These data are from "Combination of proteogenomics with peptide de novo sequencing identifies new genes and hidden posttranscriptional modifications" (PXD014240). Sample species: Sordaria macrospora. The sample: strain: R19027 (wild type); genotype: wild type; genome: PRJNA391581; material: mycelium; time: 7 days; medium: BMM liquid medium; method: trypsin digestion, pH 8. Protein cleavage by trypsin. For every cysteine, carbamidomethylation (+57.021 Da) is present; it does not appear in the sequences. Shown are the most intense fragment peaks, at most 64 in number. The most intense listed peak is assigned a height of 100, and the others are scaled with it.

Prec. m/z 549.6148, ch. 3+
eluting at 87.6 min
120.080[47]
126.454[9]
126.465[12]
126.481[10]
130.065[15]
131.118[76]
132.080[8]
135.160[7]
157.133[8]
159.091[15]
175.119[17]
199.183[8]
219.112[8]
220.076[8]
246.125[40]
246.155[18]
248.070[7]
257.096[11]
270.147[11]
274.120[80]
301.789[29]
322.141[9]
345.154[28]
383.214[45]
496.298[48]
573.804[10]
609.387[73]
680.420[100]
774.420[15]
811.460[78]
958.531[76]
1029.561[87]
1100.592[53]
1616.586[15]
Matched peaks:
- y1, 175.119
- y2, 246.155
- y3, 383.214
- y4, 496.298
- y5, 609.387
- y6, 680.420
- y7, 811.460
- y8, 958.531
- y9, 1029.561
- y10, 1100.592
- b2, 274.120
- a2, 246.125
- int(AF), 219.112
- int(CS-CO), 220.076
- int(CS), 248.070
- int(SWA), 345.154
- immonium F, 120.080
- immonium W, 159.091
Match: LCSWAAFMALLHAR
Confidence: 0.99
Runners-up: none close
Mods: only the fixed ones
Molecular formula: C75H115N21O17S2
Monoisotopic mass: 1645.8221 Da
Intensity explained: 77%
Bond coverage: 11 of 13
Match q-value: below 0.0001
Protein match: Vacuolar aminopeptidase 1 (SMACR_04402, A0A8S8ZKZ4)
Order not shown by the fragments: L1-C2, S3-W4